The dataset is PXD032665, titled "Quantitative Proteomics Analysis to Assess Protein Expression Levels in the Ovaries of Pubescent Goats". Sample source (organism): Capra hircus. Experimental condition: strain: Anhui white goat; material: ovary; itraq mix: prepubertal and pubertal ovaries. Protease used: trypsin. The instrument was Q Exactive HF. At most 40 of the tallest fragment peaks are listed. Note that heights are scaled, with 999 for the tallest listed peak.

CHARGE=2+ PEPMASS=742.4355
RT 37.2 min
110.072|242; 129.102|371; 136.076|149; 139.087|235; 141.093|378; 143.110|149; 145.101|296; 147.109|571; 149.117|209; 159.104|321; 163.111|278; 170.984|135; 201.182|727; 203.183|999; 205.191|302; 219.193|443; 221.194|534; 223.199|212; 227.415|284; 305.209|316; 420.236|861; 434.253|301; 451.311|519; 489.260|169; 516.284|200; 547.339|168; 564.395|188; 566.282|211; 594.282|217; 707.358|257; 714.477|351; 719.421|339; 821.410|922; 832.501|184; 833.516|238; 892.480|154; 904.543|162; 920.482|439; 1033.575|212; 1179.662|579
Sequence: [iTRAQ8plex]-DC[Propionamide]LNVLK[iTRAQ8plex] - 90%
Modifications: an iTRAQ 8-plex tag on the N-terminus, propionamide on C2 and an iTRAQ 8-plex tag on K7
Chemical formula: C51[13C]14H114N16[15N]2O18S
Mass error: -8.4 ppm
Intensity explained: 31%
Backbone bonds with an ion: 6 of 6
Order not shown by the fragments: none
Ion assignments: 821.410 b_4, 420.236 b_1, 451.311 y_1, 920.482 b_5, 305.209 cleaved tag, 707.358 b_3, 594.282 b_2, 1033.575 b_6, 566.282 a_2, 564.395 y_2, 892.480 a_5